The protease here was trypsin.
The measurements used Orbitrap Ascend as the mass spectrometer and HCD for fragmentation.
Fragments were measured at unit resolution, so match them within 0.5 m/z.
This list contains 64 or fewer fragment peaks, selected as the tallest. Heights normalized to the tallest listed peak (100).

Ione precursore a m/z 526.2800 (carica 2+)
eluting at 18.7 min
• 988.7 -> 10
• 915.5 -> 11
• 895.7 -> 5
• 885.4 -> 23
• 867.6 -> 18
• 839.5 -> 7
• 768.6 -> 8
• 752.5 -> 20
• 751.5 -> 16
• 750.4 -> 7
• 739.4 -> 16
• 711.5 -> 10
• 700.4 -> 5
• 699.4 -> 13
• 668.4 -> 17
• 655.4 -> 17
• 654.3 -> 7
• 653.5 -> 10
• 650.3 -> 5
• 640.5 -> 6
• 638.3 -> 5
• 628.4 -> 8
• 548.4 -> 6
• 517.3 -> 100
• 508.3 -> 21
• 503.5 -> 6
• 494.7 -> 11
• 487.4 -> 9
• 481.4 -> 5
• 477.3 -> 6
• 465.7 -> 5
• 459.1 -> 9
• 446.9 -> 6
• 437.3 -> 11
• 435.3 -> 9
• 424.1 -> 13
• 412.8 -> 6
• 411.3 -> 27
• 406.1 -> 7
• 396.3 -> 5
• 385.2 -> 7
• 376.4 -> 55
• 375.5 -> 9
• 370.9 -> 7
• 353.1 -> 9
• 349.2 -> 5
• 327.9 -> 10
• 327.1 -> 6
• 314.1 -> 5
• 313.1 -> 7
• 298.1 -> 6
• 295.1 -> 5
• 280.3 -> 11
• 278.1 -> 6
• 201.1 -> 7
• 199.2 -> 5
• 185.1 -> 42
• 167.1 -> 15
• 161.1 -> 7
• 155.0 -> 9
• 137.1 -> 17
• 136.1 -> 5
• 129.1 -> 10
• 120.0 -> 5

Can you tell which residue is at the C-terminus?
R, that is, arginine.

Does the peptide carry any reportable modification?
Yes, this peptide has a heavy SILAC label on R1 and a heavy SILAC label on R9.

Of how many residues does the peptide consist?
Number of residues: 9.

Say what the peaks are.
mz,ion
185.1,y1
313.1,y2
628.4,y5
699.4,y6
885.4,y8
353.1,b3
668.4,b6
739.4,b7
867.6,b8
167.1,y1-H2O
295.1,y2-H2O
650.3,b6-H2O
396.3,a4
839.5,a8
517.3,parent-H2O++
120.0,imm F
700.4,y6 iso1

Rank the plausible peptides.
1. R(+10.01)GEAPFAQR(+10.01) (confidence 0.99)